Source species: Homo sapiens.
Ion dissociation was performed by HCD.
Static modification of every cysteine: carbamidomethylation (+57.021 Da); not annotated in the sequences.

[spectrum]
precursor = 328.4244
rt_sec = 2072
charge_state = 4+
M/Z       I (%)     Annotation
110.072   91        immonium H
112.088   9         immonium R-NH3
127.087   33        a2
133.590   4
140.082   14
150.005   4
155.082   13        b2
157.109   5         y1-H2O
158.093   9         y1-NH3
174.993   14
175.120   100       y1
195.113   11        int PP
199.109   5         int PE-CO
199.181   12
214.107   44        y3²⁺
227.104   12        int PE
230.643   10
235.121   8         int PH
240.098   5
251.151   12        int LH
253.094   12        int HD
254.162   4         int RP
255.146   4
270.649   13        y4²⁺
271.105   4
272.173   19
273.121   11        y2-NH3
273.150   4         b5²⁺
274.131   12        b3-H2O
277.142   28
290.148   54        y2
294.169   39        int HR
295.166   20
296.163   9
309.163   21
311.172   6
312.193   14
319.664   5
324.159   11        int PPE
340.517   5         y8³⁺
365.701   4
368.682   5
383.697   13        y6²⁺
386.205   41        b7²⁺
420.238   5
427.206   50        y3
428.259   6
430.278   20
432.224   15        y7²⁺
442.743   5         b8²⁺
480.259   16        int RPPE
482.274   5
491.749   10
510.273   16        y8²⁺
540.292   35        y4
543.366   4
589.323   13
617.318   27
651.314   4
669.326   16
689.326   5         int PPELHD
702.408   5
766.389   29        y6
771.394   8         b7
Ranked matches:
* GPHRPPELHDR: very high
PTMs: none | Molecular formula: C56H87N21O16 | Monoisotopic mass: 1309.6640 Da | Mass error: +3.4 ppm | Matched intensity: 70% | Organism: Homo sapiens | Residues the ladder does not order: G1-P2, P6-E7